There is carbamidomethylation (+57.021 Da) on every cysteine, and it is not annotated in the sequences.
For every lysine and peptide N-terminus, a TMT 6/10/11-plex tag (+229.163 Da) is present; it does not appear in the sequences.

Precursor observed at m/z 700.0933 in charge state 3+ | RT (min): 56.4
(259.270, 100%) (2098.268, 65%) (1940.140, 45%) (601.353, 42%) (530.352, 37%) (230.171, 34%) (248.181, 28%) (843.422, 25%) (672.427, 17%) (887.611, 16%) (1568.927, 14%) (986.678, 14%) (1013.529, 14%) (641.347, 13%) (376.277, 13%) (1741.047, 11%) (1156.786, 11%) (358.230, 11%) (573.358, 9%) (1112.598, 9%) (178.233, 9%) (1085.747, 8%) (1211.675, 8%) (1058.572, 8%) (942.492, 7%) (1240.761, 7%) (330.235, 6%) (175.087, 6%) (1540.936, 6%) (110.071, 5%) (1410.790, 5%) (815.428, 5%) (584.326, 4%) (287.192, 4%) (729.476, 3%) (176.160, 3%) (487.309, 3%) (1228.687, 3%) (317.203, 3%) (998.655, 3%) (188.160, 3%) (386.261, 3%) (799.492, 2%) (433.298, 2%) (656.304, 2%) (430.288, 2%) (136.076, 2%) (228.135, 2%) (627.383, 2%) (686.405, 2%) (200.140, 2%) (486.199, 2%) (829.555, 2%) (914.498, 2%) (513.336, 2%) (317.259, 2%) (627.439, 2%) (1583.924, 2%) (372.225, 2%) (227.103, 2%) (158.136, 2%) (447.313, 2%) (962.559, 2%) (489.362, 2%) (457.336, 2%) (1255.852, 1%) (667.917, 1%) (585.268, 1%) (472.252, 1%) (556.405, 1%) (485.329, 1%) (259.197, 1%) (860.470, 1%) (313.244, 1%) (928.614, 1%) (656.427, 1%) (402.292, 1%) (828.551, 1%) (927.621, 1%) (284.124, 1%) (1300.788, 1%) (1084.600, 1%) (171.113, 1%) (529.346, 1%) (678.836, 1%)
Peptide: GAPEGW[+15.9949]VAVVKPGK, 0.90
Formula: C89[13C]12H163N20[15N]3O24
Error: +1.2 ppm
Cleavages seen: 12 of 13
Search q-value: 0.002
Source protein: Large ribosomal subunit protein uL16 (rplP, P14577)
Taxon: Bacillus subtilis
Measured neutral mass: 2097.258 Da
Stretches of unproven order: P3-E4
Explained peaks: 230.171 (whole tag), 259.197 (a1+), 284.124 (internal PEG), 287.192 (b1+), 330.235 (a2+), 358.230 (b2+), 376.277 (y1+), 433.298 (y2+), 485.329 (y5-NH3++), 486.199 (internal PEGW[+15.9949]), 530.352 (y3+), 556.405 (internal VVK), 584.326 (b4+), 585.268 (internal PEGW[+15.9949]V), 627.439 (internal AVVK), 641.347 (b5+), 656.304 (internal PEGW[+15.9949]VA), 815.428 (a6+), 843.422 (b6+), 887.611 (y4+), 914.498 (a7+), 942.492 (b7+), 986.678 (y5+), 1013.529 (b8+), 1084.600 (a9+), 1085.747 (y6+), 1112.598 (b9+), 1156.786 (y7+), 1211.675 (b10+), 1255.852 (y8+), 1540.936 (a11+), 1568.927 (b11+), 1741.047 (y12+), 2098.268 (parent+)

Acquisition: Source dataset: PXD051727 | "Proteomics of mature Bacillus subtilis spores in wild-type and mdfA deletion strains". The origin of the sample is Bacillus subtilis PY79. Conditions of this sample: strain: PY79; material: mature spores; extract: high pH reversed-phase peptide fraction; fraction: 7. Proteins were subjected to digestion with trypsin. Analysis was carried out on Orbitrap Fusion.